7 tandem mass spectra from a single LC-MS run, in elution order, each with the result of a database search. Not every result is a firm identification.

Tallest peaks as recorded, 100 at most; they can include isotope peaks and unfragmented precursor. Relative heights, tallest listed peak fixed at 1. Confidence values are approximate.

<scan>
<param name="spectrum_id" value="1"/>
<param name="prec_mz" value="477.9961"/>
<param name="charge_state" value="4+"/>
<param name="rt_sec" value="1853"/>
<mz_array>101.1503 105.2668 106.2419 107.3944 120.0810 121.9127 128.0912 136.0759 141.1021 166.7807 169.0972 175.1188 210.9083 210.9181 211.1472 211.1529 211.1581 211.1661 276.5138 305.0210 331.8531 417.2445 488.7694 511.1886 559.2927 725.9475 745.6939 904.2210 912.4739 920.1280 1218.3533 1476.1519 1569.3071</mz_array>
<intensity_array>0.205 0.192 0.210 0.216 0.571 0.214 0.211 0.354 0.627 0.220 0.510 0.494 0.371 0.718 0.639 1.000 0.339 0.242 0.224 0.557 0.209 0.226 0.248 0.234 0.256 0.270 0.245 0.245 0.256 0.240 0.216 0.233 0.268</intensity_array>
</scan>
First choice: unknown
Observed mass: 1907.955 Da

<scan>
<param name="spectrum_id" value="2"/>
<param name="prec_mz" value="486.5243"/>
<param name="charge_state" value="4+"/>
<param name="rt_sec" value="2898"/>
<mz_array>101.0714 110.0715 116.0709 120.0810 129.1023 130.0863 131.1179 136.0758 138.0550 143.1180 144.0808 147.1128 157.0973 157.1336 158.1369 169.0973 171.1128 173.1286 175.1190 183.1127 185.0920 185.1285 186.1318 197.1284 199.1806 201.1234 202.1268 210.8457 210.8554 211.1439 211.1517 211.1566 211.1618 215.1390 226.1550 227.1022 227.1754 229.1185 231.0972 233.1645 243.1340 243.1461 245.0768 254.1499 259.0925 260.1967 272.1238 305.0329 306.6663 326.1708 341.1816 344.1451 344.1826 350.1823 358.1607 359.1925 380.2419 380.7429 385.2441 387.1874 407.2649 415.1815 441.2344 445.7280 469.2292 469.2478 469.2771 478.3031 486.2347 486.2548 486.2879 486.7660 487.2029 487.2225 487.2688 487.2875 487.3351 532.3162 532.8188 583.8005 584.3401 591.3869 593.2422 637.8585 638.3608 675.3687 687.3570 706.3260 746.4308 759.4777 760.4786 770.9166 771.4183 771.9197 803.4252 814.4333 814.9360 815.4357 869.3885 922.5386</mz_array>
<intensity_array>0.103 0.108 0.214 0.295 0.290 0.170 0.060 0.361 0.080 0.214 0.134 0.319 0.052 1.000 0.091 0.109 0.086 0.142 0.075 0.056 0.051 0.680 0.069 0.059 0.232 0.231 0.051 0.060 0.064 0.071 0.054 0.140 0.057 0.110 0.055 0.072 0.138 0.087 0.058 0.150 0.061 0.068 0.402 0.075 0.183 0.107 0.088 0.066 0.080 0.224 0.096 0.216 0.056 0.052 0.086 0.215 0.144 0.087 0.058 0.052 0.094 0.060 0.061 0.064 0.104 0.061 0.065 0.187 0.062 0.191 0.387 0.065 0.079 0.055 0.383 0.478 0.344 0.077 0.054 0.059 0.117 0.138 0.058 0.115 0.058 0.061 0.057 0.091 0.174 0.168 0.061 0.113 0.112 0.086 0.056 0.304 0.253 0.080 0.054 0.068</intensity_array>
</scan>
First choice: IAISGGGTGGHIYPALAFIK - high, 90%
From protein: UDP-N-acetylglucosamine--N-acetylmuramyl-(pentapeptide) pyrophosphoryl-undecaprenol N-acetylglucosamine transferase (murG, P37585)
Observed mass: 1942.068 Da
Assigned peaks: imm H at 110.0715, imm F at 120.0810, y(1)-H2O+ at 129.1023, y(1)-NH3+ at 130.0863, imm Y at 136.0758, y(1)+ at 147.1128, a(2)+ at 157.1336, a(2)+ isotope at 158.1369, b(2)+ at 185.1285, b(2)+ isotope at 186.1318, y(2)+ at 260.1967, y(7)++ at 380.2419, y(7)++ isotope at 380.7429, b(4)+ at 385.2441, y(3)+ at 407.2649, b(11)-H2O++ at 445.7280, y(4)+ at 478.3031, b(13)-H2O++ at 583.8005, y(5)+ at 591.3869, y(7)+ at 759.4777, y(7)+ isotope at 760.4786, y(16)-H2O++ at 770.9166, y(16)-H2O++ isotope at 771.4183, y(16)-H2O++ 2nd isotope at 771.9197, y(17)-H2O++ at 814.4333, y(17)-H2O++ isotope at 814.9360, y(17)-H2O++ 2nd isotope at 815.4357, y(8)+ at 922.5386

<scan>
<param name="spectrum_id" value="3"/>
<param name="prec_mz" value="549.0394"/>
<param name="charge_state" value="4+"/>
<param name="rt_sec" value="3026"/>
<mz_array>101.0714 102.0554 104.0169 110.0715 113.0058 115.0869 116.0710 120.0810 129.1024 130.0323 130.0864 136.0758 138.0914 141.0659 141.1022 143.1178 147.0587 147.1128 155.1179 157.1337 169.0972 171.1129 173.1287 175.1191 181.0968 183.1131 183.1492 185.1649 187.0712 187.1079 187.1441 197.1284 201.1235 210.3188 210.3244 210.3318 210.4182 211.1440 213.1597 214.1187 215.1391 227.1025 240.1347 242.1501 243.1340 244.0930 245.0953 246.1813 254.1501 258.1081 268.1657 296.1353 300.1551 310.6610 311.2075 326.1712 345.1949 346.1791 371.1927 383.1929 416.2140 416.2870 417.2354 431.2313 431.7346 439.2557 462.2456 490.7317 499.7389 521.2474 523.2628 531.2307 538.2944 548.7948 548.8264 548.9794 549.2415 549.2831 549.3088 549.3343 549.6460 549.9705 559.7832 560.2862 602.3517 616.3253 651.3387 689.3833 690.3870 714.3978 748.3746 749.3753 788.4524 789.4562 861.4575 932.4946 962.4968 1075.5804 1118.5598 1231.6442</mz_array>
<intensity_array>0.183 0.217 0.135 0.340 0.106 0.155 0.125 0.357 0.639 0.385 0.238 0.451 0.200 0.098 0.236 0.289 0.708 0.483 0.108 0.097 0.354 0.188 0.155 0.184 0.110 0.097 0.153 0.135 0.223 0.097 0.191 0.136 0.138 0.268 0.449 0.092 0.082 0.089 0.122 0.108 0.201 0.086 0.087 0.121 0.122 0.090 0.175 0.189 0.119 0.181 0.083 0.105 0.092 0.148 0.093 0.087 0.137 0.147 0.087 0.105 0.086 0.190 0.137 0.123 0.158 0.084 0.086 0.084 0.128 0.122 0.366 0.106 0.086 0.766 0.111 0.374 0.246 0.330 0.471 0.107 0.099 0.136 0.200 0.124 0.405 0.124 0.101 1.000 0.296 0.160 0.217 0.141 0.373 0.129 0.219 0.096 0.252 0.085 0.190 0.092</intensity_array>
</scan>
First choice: TGHVQPAGIAGELC[+71.0371]VSGEGLVK - high, 90%
From protein: Surfactin synthase subunit 1 (srfAA, P27206)
Observed mass: 2192.128 Da
Assigned peaks: imm Q at 101.0714, imm E at 102.0554, imm H at 110.0715, y(1)-H2O+ at 129.1024, y(1)-NH3+ at 130.0864, b(2)-H2O+ at 141.0659, y(1)+ at 147.1128, AGI internal at 242.1501, GEG internal at 244.0930, y(2)+ at 246.1813, AGE internal at 258.1081, b(3)+ at 296.1353, GEL internal at 300.1551, b(6)++ at 310.6610, y(7)++ at 345.1949, b(7)++ at 346.1791, IAGE internal at 371.1927, y(4)+ at 416.2870, b(9)++ at 431.2313, HVQP internal at 462.2456, b(5)+ at 523.2628, y(10)++ at 538.2944, b(12)++ at 559.7832, b(12)++ isotope at 560.2862, y(6)+ at 602.3517, b(13)++ at 616.3253, y(7)+ at 689.3833, y(7)+ isotope at 690.3870, b(8)+ at 748.3746, b(8)+ isotope at 749.3753, y(8)+ at 788.4524, y(8)+ isotope at 789.4562, b(9)+ at 861.4575, b(10)+ at 932.4946, y(9)+ at 962.4968, y(10)+ at 1075.5804, b(12)+ at 1118.5598, b(13)+ at 1231.6442

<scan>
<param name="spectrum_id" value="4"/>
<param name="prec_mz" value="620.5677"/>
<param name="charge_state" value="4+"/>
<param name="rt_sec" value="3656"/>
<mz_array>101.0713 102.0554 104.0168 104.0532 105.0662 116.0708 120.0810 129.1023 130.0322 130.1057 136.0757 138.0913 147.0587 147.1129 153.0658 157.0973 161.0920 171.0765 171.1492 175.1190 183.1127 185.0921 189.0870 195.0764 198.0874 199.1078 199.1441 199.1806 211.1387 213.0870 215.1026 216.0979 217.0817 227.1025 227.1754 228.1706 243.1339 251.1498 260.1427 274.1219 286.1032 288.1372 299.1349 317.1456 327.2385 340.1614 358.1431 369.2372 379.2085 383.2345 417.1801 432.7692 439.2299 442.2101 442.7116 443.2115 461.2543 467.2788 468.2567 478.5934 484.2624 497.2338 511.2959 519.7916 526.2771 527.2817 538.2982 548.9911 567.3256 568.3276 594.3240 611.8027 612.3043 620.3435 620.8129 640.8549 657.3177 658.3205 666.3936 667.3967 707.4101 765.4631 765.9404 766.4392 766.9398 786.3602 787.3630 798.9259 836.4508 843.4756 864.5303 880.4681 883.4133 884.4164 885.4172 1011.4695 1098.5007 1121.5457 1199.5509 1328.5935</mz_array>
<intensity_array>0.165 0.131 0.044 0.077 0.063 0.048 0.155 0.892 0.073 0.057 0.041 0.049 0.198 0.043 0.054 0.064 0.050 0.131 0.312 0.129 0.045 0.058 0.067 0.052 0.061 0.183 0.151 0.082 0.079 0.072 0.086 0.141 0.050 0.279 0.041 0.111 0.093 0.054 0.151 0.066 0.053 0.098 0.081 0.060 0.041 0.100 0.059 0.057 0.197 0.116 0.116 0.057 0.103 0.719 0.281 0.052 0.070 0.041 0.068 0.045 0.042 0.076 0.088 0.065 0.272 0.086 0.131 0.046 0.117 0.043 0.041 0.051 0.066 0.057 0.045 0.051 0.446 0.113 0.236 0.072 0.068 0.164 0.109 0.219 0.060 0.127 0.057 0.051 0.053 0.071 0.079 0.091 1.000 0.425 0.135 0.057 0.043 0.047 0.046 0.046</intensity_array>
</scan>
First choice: VVKPGGQVVC[+71.0371]LETSQPEMFGFR - high, 90%
From protein: Demethylmenaquinone methyltransferase (menG, P31113)
Observed mass: 2478.242 Da
Assigned peaks: imm Q at 101.0713, imm E at 102.0554, imm M at 104.0532, imm F at 120.0810, TS-CO internal at 161.0920, TS-H2O internal at 171.0765, a(2)+ at 171.1492, y(1)+ at 175.1190, TS internal at 189.0870, SQ-H2O internal at 198.0874, PE-CO internal at 199.1078, b(2)+ at 199.1441, SQ internal at 216.0979, PE internal at 227.1025, VK internal at 228.1706, LE internal at 243.1339, C[+71.0371]L-CO internal at 260.1427, VC[+71.0371] internal at 274.1219, C[+71.0371]L internal at 288.1372, TSQ-H2O internal at 299.1349, TSQ internal at 317.1456, b(3)+ at 327.2385, PGGQ internal at 340.1614, PEM internal at 358.1431, y(3)+ at 379.2085, b(8)++ at 383.2345, C[+71.0371]LE internal at 417.1801, b(9)++ at 432.7692, PGGQV internal at 439.2299, y(7)++ at 442.2101, y(7)++ isotope at 442.7116, y(7)++ 2nd isotope at 443.2115, y(8)-H2O++ at 497.2338, b(10)++ at 519.7916, y(4)+ at 526.2771, y(4)+ isotope at 527.2817, PGGQVV internal at 538.2982, b(11)-H2O++ at 567.3256, b(12)++ at 640.8549, y(5)+ at 657.3177, y(5)+ isotope at 658.3205, b(7)+ at 666.3936, b(7)+ isotope at 667.3967, b(8)+ at 765.4631, y(6)+ at 786.3602, y(6)+ isotope at 787.3630, b(15)++ at 798.9259, b(9)+ at 864.5303, y(7)+ at 883.4133, y(7)+ isotope at 884.4164, y(7)+ 2nd isotope at 885.4172, y(8)+ at 1011.4695, y(9)+ at 1098.5007, y(10)+ at 1199.5509, y(11)+ at 1328.5935

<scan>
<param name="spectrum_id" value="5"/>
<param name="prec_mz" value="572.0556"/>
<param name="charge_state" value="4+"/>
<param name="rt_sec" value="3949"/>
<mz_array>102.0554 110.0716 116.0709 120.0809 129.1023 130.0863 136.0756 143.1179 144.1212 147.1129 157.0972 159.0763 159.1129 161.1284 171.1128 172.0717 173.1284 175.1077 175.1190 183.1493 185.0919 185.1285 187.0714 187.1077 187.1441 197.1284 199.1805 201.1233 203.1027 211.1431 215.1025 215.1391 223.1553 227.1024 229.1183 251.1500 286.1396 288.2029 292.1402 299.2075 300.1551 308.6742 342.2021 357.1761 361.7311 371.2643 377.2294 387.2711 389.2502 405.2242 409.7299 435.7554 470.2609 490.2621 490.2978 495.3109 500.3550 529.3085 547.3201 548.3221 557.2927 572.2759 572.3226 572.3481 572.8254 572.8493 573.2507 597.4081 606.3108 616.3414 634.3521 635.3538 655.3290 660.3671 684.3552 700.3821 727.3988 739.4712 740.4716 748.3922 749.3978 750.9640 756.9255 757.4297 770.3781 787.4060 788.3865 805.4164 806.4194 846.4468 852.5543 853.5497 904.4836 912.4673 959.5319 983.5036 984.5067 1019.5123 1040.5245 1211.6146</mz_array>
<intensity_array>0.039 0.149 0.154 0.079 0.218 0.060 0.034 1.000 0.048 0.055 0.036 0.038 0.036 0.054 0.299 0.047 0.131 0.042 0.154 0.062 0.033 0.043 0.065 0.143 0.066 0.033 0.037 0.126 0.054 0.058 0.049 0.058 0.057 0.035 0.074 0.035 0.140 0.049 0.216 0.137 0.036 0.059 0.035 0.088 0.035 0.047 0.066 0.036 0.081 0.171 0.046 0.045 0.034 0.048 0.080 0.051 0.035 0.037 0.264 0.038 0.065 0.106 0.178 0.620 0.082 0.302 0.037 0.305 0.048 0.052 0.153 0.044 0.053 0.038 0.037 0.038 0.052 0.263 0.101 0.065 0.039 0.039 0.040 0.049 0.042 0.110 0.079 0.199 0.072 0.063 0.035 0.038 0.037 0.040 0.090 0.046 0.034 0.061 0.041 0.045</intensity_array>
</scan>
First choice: GIDALKEPESLLDVGNSGTTIR - very high, 99%
From protein: 3-phosphoshikimate 1-carboxyvinyltransferase (aroA, P20691)
Observed mass: 2284.193 Da
Assigned peaks: imm E at 102.0554, VG-CO internal at 129.1023, a(2)+ at 143.1179, a(2)+ isotope at 144.1212, VG internal at 157.0972, GT internal at 159.0763, b(2)+ at 171.1128, GN internal at 172.0717, SL-CO internal at 173.1284, TT-CO internal at 175.1077, y(1)+ at 175.1190, TT-H2O internal at 185.0919, AL internal at 185.1285, DA internal at 187.0714, DV-CO internal at 187.1077, TI-CO internal at 187.1441, TI-H2O internal at 197.1284, SL internal at 201.1233, TT internal at 203.1027, DV internal at 215.1025, TI internal at 215.1391, EP internal at 227.1024, ID internal at 229.1183, b(3)+ at 286.1396, y(2)+ at 288.2029, IDA internal at 300.1551, y(6)-H2O++ at 308.6742, LLD internal at 342.2021, b(4)+ at 357.1761, y(3)+ at 389.2502, b(5)+ at 470.2609, y(4)+ at 490.2978, y(5)-H2O+ at 529.3085, y(5)+ at 547.3201, y(5)+ isotope at 548.3221, y(6)-H2O+ at 616.3414, y(6)+ at 634.3521, y(6)+ isotope at 635.3538, PESLLD internal at 655.3290, b(7)+ at 727.3988, y(7)+ at 748.3922, y(7)+ isotope at 749.3978, y(8)-H2O+ at 787.4060, y(8)-NH3+ at 788.3865, y(8)+ at 805.4164, y(8)+ isotope at 806.4194, y(9)+ at 904.4836, y(10)+ at 1019.5123, b(10)+ at 1040.5245

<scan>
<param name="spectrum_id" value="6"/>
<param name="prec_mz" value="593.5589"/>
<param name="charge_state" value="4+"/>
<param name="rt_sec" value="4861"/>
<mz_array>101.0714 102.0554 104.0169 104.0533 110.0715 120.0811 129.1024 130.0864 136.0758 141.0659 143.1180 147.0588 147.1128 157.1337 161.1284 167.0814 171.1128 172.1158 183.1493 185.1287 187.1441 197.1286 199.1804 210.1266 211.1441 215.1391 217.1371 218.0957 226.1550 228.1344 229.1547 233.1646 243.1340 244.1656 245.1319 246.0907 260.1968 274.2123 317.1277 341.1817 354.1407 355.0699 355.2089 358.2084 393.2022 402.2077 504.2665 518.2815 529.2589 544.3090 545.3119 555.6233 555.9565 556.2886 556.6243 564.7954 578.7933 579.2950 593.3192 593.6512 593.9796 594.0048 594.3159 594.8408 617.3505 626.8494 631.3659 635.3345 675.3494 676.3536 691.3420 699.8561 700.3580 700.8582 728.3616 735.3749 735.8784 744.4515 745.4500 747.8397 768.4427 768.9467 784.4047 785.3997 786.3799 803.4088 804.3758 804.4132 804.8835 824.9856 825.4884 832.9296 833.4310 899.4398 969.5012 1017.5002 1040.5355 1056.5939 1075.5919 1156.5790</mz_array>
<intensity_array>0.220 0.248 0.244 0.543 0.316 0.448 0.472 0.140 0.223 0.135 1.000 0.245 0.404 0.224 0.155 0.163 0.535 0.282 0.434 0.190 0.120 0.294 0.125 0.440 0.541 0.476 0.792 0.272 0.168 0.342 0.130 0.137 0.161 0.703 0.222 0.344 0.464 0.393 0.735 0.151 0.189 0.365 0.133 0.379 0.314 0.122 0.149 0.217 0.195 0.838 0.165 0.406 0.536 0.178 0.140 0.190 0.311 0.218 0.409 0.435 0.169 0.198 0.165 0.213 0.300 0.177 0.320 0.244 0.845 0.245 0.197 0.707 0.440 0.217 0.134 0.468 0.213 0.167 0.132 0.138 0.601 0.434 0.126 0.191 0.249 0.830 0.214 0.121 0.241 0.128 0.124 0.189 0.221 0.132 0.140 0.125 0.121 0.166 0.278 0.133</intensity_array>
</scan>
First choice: C[+71.0371]AAIDLAGRDVLEAVQMSVNPK - high, 90%
From protein: Flotillin-like protein FloA (floA, P54466)
Observed mass: 2370.206 Da
Assigned peaks: imm Q at 101.0714, imm E at 102.0554, imm M at 104.0533, y(1)-H2O+ at 129.1024, y(1)-NH3+ at 130.0864, a(1)+ at 147.0588, y(1)+ at 147.1128, a(2)+ at 218.0957, y(2)-H2O+ at 226.1550, y(2)+ at 244.1656, b(2)+ at 246.0907, b(3)+ at 317.1277, y(3)-NH3+ at 341.1817, y(3)+ at 358.2084, y(7)-H2O++ at 393.2022, y(7)++ at 402.2077, b(10)++ at 529.2589, y(5)+ at 544.3090, y(5)+ isotope at 545.3119, b(11)++ at 578.7933, b(11)++ isotope at 579.2950, b(12)++ at 635.3345, y(6)+ at 675.3494, y(6)+ isotope at 676.3536, b(13)-NH3++ at 691.3420, b(13)++ at 699.8561, b(13)++ isotope at 700.3580, b(13)++ 2nd isotope at 700.8582, b(14)++ at 735.3749, b(14)++ isotope at 735.8784, y(7)-H2O+ at 785.3997, b(8)+ at 786.3799, y(7)+ at 803.4088, y(7)+ isotope at 804.4132, b(11)+ at 1156.5790

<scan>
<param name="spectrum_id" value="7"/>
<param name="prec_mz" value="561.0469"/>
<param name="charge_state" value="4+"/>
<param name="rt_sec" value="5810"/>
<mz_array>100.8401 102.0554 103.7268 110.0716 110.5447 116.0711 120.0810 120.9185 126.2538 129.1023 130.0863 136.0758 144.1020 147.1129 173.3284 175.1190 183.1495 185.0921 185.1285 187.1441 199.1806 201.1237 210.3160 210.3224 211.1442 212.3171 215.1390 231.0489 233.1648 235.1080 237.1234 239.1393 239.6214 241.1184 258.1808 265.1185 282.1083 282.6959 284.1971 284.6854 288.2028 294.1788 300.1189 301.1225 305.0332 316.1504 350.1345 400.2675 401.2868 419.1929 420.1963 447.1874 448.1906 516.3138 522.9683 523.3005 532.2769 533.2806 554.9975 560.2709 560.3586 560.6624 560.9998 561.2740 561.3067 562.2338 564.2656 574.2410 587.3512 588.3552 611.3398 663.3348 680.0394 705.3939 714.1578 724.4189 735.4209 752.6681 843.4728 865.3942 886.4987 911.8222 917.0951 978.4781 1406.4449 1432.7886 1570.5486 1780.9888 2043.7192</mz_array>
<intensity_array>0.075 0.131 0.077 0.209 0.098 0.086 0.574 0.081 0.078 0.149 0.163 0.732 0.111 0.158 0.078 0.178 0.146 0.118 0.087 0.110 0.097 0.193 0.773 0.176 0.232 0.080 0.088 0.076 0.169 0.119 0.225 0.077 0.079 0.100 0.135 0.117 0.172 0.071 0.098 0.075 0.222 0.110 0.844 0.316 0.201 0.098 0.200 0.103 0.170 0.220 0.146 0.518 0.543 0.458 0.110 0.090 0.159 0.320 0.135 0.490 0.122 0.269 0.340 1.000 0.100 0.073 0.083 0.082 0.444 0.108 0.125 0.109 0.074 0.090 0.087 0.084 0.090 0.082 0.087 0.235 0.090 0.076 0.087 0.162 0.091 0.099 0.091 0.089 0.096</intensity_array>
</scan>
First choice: KEEYLSDILTYADIADIIR - very high, 99%
From protein: Uncharacterized membrane protein YobI (yobI, O34784)
Observed mass: 2240.158 Da
Assigned peaks: imm E at 102.0554, imm Y at 136.0758, y(1)+ at 175.1190, b(3)-H2O++ at 185.0921, b(2)-NH3+ at 241.1184, y(2)+ at 288.2028, y(5)++ at 294.1788, LSD internal at 316.1504, YAD internal at 350.1345, y(3)+ at 401.2868, y(4)+ at 516.3138, y(5)+ at 587.3512, y(5)+ isotope at 588.3552, b(5)+ at 663.3348, b(7)+ at 865.3942, y(8)+ at 886.4987, b(8)+ at 978.4781

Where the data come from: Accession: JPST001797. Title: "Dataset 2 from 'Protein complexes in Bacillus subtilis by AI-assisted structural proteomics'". Source organism: Bacillus subtilis subsp. subtilis str. 168. Whole-cell crosslinking mass spectrometry maps protein-protein interactions in Bacillus subtilis. Cells were crosslinked in suspension with the cleavable crosslinker DSSO, lysed, and this dataset covers the cell debris (insoluble) proteome, digested, enriched and fractionated by strong cation exchange and peptide size exclusion chromatography. Interactions were used to validate AlphaFold-Multimer structural models. Proteolysis: trypsin. Instrument: Q Exactive HF.